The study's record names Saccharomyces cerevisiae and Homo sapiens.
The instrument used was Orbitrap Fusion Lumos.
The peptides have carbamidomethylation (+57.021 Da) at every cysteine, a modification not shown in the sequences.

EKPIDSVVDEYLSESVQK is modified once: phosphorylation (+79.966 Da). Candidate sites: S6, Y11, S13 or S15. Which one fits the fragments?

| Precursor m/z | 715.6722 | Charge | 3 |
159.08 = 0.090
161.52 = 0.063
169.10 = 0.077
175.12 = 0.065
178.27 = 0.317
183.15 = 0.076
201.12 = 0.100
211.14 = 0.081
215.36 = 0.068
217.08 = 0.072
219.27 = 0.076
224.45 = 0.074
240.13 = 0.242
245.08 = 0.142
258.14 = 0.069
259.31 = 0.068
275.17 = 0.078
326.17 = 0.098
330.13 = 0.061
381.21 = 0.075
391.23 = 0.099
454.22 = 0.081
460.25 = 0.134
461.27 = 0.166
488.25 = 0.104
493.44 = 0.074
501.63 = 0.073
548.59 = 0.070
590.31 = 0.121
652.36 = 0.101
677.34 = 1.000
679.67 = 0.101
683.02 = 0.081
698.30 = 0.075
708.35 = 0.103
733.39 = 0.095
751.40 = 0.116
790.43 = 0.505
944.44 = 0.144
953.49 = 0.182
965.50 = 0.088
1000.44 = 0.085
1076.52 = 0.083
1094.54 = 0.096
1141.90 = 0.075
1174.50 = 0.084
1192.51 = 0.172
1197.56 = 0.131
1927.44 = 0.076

S6 is the modified position, so the peptide reads EKPIDS[Phospho]VVDEYLSESVQK. The fragment evidence, y8+ at 953.49, b10+ at 1192.51 and y10+ at 1197.56, agrees with S6 but not with Y11. Ion(s) y6+ at 677.34, y7+ at 790.43 and y8+ at 953.49: match for S6, no match for S13. Compatible with y6+ at 677.34, y7+ at 790.43 and y8+ at 953.49: S6. Not compatible: S15.

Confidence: very strong, 99%
Assignments:
mz,ion
169.10,b3-H2O++
183.15,int(PI-CO)
201.12,int(LS)
211.14,int(PI)
217.08,int(SE)
240.13,b2-H2O+
245.08,int(DE)
258.14,b2+
275.17,y2+
326.17,int(PID)
461.27,y4+
590.31,y5+
677.34,y6+
751.40,b7-H3PO4+
790.43,y7+
944.44,y16++
953.49,y8+
965.50,b9-H3PO4+
1094.54,b10-H3PO4+
1174.50,b10-H2O+
1192.51,b10+
1197.56,y10+